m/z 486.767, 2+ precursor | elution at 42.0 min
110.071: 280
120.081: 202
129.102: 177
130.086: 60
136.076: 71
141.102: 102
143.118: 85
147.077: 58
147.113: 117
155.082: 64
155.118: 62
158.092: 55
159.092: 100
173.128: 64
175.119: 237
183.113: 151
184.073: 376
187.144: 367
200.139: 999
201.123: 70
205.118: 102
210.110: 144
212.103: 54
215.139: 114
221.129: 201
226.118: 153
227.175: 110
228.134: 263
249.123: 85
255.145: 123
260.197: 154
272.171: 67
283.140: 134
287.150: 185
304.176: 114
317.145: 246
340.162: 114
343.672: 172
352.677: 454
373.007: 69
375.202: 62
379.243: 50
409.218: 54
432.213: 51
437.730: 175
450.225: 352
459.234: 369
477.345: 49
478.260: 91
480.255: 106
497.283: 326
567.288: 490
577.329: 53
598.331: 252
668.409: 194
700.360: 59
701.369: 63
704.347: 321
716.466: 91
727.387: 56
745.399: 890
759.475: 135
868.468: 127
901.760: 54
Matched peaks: 200.139 a2 | 745.399 y6 | 497.283 y4 | 228.134 b2 | 598.331 y5 | 175.119 y1 | 120.081 imm. F | 255.145 y2-NH3 | 480.255 y4-NH3 | 272.171 y2 | 375.202 b3 | 727.387 y6-H2O | 158.092 y1-NH3
Possible peptides: {"NIFTPQPR": "99%"}
Mods: none
Molecular formula: C44H69N13O12
Calculated monoisotopic mass: 971.5189 Da
Explained intensity: 32%
Backbone bonds with an ion: 5 of 7
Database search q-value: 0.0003
From protein: Cytochrome b-c1 complex subunit 10, fungi (A0A0F7SWP1)
Taxon: Phaffia rhodozyma
Measured neutral mass: 971.519 Da

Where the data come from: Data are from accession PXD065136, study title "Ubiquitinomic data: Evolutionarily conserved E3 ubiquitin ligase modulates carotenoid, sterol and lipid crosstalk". Sample origin: Phaffia rhodozyma. Sample details: strain: CBS 6938; material: cells; time: 12 h culture; extract: K-ε-GG ubiquitin remnant peptide enrichment. Protein cleavage by trypsin. Instrument: Q Exactive HF-X, HCD.